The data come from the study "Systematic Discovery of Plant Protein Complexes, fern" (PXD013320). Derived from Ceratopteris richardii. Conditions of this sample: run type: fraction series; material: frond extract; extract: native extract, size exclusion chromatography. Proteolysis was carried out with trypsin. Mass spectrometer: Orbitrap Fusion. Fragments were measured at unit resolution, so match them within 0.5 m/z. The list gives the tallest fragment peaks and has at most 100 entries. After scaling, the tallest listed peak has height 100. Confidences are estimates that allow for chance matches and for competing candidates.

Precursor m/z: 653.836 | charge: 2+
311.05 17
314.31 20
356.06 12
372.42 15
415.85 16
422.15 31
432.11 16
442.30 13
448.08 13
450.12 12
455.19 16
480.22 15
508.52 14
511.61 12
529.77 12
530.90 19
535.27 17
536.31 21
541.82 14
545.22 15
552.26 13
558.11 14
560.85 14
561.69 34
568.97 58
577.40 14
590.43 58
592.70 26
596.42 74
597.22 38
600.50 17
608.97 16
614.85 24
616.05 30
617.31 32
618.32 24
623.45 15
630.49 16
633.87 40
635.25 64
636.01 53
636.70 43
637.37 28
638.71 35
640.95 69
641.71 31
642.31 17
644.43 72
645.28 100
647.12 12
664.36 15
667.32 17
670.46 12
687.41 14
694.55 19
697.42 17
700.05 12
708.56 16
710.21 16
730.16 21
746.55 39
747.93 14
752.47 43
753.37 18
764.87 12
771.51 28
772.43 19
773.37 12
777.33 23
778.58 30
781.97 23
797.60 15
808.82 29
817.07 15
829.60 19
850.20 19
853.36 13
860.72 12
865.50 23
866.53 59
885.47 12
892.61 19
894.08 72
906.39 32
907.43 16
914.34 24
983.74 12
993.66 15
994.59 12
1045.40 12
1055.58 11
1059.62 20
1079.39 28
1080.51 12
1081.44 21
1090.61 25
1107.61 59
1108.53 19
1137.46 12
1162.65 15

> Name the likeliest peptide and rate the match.
AQNSELELFQK
Conf.: 0.99

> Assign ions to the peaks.
422.15 (y3 +FQK); 535.27 (y4 +L); 664.36 (y5 +E); 777.33 (y6 +L); 906.39 (y7 +E); 1107.61 (y9 +NS); 885.47 (b8); 644.43 (precursor-H2O++); 907.43 (y7 13C); 1108.53 (y9 13C)

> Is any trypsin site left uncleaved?
Missed sites: 0.